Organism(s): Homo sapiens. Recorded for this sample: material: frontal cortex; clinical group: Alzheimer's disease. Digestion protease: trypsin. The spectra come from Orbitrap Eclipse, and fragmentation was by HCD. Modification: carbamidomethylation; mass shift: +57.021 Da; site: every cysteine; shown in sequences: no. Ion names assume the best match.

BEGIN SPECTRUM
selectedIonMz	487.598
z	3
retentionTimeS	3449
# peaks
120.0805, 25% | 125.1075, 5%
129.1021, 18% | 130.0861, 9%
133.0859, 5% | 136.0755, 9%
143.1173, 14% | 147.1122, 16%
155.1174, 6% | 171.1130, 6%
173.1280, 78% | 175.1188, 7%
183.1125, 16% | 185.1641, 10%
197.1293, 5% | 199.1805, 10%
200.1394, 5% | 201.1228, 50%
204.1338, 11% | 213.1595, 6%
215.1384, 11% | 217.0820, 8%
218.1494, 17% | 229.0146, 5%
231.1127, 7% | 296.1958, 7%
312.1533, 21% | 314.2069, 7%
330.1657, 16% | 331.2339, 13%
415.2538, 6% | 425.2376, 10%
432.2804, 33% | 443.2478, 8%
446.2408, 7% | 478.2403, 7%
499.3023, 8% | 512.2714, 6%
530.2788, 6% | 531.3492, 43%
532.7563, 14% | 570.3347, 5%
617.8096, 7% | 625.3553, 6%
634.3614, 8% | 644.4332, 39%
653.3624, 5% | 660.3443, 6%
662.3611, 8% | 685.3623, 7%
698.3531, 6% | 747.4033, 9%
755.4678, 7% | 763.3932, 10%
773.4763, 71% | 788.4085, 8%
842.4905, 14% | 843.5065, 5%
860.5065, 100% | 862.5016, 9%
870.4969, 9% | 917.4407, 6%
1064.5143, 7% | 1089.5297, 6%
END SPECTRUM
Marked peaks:
y1+: 147.1122
y5+: 660.3443
y6+: 788.4085
y7+: 917.4407
y8+: 1064.5143
y8++: 532.7563
y10++: 617.8096
y1-H2O+: 129.1021
y1-NH3+: 130.0861
a2+: 199.1805
Imm-F: 120.0805
Hits:
1) LLGIFEQNQDRK [90%]
Modifications: none | Formula: C64H105N19O20 | Matched intensity: 14% | Bond coverage: 6 of 11 | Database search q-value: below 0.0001 | Residues whose order the peaks leave open: G3-I4, N8-R11
Likely interfering peptide: LSEIVTLAK, charge 2, m/z 487.30; its peaks: b2+ 201.1228, y2+ 218.1494, b3+ 330.1657, y3+ 331.2339, y4+ 432.2804, b4+ 443.2478, y5+ 531.3492, y6+ 644.4332, y7+ 773.4763, y8+ 860.5065